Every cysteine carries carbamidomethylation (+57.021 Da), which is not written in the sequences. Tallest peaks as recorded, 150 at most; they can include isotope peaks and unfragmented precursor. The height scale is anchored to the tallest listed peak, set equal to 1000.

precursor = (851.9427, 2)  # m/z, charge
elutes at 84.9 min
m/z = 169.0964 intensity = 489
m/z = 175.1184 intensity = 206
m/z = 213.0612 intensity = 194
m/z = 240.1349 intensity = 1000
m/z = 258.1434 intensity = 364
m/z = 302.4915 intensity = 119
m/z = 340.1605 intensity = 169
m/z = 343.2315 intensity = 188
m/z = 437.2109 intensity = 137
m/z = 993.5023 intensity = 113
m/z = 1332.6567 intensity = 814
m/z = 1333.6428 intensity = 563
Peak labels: 175.1184 -> y1 +R; 437.2109 -> y3 +FD; 993.5023 -> y9; 1332.6567 -> y13; 258.1434 -> b3 +VSA; 169.0964 -> b2-18; 240.1349 -> b3-18; 340.1605 -> int. PGGQ
Possible peptides: {"VSALPGGQTGLGIDFDR": "90%"}
Modified residues: none | Theoretical neutral mass: 1701.8686 Da | Precursor error: +1.3 ppm | Bonds covered: 5 of 16 | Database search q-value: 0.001 | Observed mass: 1701.871 Da

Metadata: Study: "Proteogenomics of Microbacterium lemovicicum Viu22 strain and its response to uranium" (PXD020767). Material from Microbacterium sp. LEw-1055 was analysed. Sample details: strain: Viu22. The proteins were cleaved with trypsin. The mass spectrometer used for acquisition was Q Exactive HF.